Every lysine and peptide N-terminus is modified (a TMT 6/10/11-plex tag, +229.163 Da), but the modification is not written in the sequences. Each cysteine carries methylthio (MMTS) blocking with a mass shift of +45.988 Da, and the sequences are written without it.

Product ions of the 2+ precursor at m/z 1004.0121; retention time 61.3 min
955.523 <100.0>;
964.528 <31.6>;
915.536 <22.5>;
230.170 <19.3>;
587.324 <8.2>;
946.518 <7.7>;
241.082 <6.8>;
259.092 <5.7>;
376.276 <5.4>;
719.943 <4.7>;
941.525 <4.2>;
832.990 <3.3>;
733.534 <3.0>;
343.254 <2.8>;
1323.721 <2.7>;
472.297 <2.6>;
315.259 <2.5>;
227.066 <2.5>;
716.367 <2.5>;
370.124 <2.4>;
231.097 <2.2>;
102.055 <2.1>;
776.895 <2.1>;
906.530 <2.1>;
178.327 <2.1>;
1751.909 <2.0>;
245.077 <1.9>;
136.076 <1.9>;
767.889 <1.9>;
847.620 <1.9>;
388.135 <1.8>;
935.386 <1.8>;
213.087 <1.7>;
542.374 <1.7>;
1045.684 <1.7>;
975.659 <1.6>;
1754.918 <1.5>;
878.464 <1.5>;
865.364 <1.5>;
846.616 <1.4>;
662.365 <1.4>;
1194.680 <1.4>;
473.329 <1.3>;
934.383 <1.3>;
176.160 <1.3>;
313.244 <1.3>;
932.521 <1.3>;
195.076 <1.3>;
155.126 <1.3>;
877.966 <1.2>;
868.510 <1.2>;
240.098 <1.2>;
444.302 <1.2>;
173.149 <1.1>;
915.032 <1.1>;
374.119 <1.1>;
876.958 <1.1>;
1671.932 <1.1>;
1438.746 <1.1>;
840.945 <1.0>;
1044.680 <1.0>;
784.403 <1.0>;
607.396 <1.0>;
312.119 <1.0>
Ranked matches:
1. LEDECS[Phospho]ELKK, 0.90
Modifications: phosphorylation on S6 | Precursor error: +1.1 ppm | Matched intensity: 19% | Bonds covered: 9 of 9 | Residues the ladder does not order: none
What each peak is: {"102.055": "E immonium", "230.170": "tag ion", "315.259": "a1", "343.254": "b1", "376.276": "y1", "444.302": "a2", "472.297": "b2", "587.324": "b3", "716.367": "b4", "733.534": "y2", "846.616": "y3", "865.364": "b5", "934.383": "b6-H3PO4", "975.659": "y4", "1044.680": "y5-H3PO4"}

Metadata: The sample derives from Mus musculus. Experimental condition: strain: C57BL/6J; material: quadriceps muscle; extract: TiO2 phosphopeptide enrichment (acetyl-lysine flow-through); sex: male; mixed groups: young, aged, aged + Corylin, pooled reference. Proteolysis was carried out with trypsin. Note that the instrument was Orbitrap Fusion Lumos.